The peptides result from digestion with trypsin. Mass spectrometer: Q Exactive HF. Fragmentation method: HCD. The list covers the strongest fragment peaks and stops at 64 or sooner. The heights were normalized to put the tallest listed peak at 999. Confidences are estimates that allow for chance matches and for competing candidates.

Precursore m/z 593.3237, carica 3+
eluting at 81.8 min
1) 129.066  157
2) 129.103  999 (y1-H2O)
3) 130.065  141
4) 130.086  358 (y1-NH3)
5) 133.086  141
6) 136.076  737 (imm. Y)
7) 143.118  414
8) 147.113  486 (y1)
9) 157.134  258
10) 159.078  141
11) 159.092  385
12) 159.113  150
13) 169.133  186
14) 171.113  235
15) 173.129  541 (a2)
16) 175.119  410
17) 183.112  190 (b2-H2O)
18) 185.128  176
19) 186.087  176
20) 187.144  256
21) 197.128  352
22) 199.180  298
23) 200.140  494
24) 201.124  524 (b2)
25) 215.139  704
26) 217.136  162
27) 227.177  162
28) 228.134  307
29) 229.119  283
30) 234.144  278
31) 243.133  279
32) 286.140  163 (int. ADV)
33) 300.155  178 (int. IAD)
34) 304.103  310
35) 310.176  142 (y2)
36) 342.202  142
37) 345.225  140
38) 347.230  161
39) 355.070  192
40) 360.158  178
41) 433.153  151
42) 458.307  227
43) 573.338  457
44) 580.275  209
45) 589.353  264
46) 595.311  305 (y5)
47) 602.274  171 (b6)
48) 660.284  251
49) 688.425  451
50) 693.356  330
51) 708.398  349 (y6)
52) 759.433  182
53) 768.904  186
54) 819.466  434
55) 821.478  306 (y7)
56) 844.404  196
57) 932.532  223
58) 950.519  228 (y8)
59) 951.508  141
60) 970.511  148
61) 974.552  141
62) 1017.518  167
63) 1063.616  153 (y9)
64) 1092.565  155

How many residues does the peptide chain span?
16 residues.

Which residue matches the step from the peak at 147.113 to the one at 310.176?
It works out to 163.063, which fits tyrosine (Y) (residue mass 163.063).

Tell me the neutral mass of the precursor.
The expression (m/z − 1.00728) × 3 evaluates to 1776.949 Da.

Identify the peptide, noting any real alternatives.
SLESNALIEIIADVYK (secure, 99%)